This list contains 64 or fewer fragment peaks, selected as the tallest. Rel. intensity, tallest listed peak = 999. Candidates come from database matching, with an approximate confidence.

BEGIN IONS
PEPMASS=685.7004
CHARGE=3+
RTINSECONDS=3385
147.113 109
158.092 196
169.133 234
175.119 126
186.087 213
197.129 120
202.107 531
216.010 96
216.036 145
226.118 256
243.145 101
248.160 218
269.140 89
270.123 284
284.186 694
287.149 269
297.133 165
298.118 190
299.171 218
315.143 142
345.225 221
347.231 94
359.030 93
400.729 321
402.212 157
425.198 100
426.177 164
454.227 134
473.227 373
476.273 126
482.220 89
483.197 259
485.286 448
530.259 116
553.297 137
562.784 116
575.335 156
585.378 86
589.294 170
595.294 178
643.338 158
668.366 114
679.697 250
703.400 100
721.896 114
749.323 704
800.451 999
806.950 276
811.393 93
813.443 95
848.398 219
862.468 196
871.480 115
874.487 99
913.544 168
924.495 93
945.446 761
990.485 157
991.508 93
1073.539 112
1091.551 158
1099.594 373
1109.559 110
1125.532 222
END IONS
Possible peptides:
- QWQGITNKGELPQVEVTK [confident, 99%]
Formula: C91H147N25O29
Precursor mass error: -0.1 ppm
Share of listed intensity explained: 41%
Backbone bonds with an ion: 12 of 17
Protein: Rho guanine nucleotide exchange factor 16 (Arhgef16, Q3U5C8)
Position in protein: 625-642
Organism: Mus musculus
Observed mass: 2054.079 Da
Stretches of unproven order: Q1-W2, G4-I5, T6-K8, G9-E10
Peaks accounted for: 147.113 is y1; 248.160 is y2; 287.149 is a2; 297.133 is b2-H2O; 298.118 is b2-NH3; 315.143 is b2; 347.231 is y3; 400.729 is y7^2+; 425.198 is b3-H2O; 426.177 is b3-NH3; 454.227 is int PQVE; 476.273 is y4; 482.220 is b4-H2O; 483.197 is b4-NH3; 553.297 is int PQVEV; 562.784 is b10-H2O^2+; 575.335 is y5; 595.294 is b5-H2O; 679.697 is p-H2O^3+; 703.400 is y6; 721.896 is y13^2+; 800.451 is y7; 806.950 is y15^2+; 862.468 is y16-NH3^2+; 913.544 is y8; 1099.594 is y10; 1125.532 is b10-NH3
Probable second peptide in the scan: NALVSHLDGTTPVC(cam)EDIGR (3+), giving 175.119 is y1; 186.087 is b2; 299.171 is b3; 345.225 is y3; 589.294 is y5; 749.323 is y6; 848.398 is y7; 945.446 is y8; 1109.559 is b11

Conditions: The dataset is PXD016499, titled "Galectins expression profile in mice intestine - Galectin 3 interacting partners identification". Source species: Mus musculus. The sample: strain: C57BL/6; material: jejunum enterocytes. Enzyme used for proteolysis: trypsin. Fragmentation was carried out by HCD.